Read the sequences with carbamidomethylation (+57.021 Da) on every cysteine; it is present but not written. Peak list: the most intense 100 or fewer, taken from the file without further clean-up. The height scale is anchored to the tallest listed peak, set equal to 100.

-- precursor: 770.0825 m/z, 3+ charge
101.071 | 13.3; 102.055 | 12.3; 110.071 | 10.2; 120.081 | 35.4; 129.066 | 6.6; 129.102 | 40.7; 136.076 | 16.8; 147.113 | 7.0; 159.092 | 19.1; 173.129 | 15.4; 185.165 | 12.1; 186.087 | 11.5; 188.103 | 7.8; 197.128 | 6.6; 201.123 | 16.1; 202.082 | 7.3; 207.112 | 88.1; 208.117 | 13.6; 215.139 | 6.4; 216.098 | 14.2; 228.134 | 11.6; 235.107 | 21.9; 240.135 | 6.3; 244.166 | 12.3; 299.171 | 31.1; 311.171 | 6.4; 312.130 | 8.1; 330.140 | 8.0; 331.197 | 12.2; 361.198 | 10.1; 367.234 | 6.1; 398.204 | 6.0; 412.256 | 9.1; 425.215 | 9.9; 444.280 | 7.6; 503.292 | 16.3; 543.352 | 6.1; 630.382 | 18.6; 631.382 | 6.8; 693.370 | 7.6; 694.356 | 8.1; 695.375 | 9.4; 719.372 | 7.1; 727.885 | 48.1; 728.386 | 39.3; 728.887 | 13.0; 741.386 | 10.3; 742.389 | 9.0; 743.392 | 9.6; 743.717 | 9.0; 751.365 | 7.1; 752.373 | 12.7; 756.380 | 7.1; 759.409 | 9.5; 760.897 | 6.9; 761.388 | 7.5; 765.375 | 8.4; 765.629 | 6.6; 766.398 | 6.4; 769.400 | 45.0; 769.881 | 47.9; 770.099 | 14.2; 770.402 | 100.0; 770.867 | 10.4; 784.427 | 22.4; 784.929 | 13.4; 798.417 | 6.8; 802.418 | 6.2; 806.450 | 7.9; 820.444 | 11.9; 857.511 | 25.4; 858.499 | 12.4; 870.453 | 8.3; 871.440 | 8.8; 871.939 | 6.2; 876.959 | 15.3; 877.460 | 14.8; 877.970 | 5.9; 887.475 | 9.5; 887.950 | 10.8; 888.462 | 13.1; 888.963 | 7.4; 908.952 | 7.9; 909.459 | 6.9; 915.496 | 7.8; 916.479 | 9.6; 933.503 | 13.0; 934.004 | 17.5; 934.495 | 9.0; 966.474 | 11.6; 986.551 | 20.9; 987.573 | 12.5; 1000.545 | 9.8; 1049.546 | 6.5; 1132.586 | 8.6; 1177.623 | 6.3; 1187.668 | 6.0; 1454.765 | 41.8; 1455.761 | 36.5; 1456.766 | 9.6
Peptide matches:
* GANSLLNALPEEVIQHTFNLK - 0.99
Chemical formula: C103H166N28O32
Calculated mass: 2307.2223 Da
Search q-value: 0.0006
Marked peaks: 147.113: y(1) | 759.409: y(6) | 887.475: y(7) | 1000.545: y(8) | 1454.765: y(12) | 727.885: y(12)^2 | 784.427: y(13)^2 | 876.959: y(15)^2 | 933.503: y(16)^2 | 129.066: b(2) | 330.140: b(4) | 741.386: b(8) | 129.102: y(1)-H2O | 870.453: y(7)-NH3 | 719.372: y(12)-NH3^2 | 312.130: b(4)-H2O | 425.215: b(5)-H2O | 101.071: a(2) | 299.171: internal-LNA | 412.256: internal-LLNA | 102.055: imm E | 110.071: imm H | 120.081: imm F | 728.386: y(12)^2 M+1 | 728.887: y(12)^2 M+2 | 742.389: b(8) M+1 | 784.929: y(13)^2 M+1 | 877.460: y(15)^2 M+1 | 934.004: y(16)^2 M+1 | 1455.761: y(12) M+1 | 1456.766: y(12) M+2

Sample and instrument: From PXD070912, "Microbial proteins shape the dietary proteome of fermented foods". The sample: material: tempeh; extract: SDS lysate, S-Trap tryptic peptides. The peptides result from digestion with trypsin. Which instrument and fragmentation? Orbitrap Exploris 480 and HCD.